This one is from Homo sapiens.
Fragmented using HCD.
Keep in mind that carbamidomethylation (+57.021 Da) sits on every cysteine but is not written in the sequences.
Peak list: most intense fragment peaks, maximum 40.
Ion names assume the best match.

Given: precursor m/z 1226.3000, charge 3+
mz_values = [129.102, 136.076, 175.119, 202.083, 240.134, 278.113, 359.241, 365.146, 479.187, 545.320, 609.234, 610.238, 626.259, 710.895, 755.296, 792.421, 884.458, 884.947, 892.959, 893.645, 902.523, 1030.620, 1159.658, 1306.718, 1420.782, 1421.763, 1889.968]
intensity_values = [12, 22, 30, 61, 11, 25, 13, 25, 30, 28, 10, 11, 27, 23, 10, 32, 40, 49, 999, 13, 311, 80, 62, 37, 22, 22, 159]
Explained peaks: 136.076 [immonium Y] | 175.119 [y1] | 202.083 [int. SN] | 278.113 [int. NY] | 359.241 [y3] | 365.146 [int. SNY] | 479.187 [int. SNYN] | 545.320 [y4] | 710.895 [y11²⁺] | 792.421 [y12²⁺] | 892.959 [y14²⁺] | 902.523 [y7] | 1030.620 [y8] | 1159.658 [y9] | 1306.718 [y10] | 1420.782 [y11]
Putative peptide: FHRKKNLQYYDISAKSNYNFEKPFLWLAR (probable, 90%)
PTMs: none; Theoretical neutral mass: 3675.9103 Da; Mass error: -8.7 ppm; Explained intensity: 83%; Taxon: Homo sapiens; Measured neutral mass: 3675.878 Da; Stretches of unproven order: F1-K15, S16-N17, P23-L25, L27-A28